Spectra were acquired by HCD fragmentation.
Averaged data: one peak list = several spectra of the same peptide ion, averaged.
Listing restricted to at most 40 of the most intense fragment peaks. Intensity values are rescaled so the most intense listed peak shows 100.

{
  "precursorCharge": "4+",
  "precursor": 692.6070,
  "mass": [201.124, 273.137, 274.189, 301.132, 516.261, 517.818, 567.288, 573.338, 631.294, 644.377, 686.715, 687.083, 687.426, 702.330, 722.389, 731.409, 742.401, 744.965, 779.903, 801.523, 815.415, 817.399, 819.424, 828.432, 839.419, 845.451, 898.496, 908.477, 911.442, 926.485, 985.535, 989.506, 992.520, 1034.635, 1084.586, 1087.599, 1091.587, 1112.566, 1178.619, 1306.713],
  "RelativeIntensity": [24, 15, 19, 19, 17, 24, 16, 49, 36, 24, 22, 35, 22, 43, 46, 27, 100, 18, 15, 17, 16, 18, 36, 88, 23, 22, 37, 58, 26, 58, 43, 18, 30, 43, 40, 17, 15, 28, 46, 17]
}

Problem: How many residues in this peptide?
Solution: 24 residues long.

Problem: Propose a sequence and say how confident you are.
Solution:
- RVWVSNPSWPN[Deamidated]HKSVFNSAGLEVR (confidence 99%)

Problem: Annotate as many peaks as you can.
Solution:
m/z 742.401: b6
m/z 828.432: y15^2+
m/z 908.477: b8-H2O
m/z 926.485: b8
m/z 573.338: y5
m/z 1178.619: y11
m/z 722.389: y13^2+
m/z 1084.586: a9
m/z 898.496: a8
m/z 819.424: y15-H2O^2+
m/z 992.520: y9
m/z 1112.566: b9
m/z 731.409: y7
m/z 644.377: y6
m/z 845.451: y8
m/z 274.189: y2
m/z 1306.713: y12
m/z 779.903: y14^2+
m/z 1091.587: y10

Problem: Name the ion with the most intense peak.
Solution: The ion b6 gives the peak at m/z 742.401; it corresponds to the first 6 residues (RVWVSN), charge 1+.